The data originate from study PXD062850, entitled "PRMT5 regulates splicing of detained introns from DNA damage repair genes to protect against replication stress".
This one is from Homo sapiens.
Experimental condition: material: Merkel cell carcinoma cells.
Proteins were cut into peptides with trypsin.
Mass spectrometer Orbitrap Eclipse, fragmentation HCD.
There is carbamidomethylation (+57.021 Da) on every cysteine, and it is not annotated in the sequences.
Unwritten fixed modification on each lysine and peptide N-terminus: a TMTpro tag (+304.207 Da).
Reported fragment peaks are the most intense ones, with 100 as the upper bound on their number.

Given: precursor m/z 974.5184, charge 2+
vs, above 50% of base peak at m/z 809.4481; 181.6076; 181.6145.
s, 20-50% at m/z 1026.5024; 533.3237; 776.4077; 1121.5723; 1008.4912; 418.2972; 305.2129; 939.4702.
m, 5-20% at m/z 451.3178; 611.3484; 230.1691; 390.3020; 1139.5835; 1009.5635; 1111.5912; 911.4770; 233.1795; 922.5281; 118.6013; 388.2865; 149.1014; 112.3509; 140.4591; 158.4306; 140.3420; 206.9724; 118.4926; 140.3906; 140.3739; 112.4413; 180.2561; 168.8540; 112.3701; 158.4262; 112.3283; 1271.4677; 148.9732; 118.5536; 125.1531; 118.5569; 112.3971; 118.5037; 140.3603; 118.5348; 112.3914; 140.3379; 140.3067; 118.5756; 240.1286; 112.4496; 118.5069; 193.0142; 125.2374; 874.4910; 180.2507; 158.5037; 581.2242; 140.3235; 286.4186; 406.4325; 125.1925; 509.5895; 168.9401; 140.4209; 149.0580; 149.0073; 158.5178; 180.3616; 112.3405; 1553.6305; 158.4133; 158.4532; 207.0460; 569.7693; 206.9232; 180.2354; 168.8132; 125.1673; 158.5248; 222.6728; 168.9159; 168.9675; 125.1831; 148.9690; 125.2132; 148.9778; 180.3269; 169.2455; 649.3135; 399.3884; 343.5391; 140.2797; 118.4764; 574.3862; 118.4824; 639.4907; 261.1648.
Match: IDENYSLPTCK (prob. 99%)
PTMs: only the fixed ones | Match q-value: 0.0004 | Protein: SEC23-interacting protein (SEC23IP, Q9Y6Y8) | Species: Homo sapiens | Observed mass: 1947.022 Da | Order not shown by the fragments: E3-N4, P8-T9
Peak labels: 305.2129 tag ion; 390.3020 a1+; 418.2972 b1+; 451.3178 y1+; 533.3237 b2+; 611.3484 y2+; 776.4077 b4+; 809.4481 y4+; 911.4770 a5+; 922.5281 y5+; 939.4702 b5+; 1008.4912 b6-H2O+; 1009.5635 y6+; 1026.5024 b6+; 1111.5912 a7+; 1121.5723 b7-H2O+; 1139.5835 b7+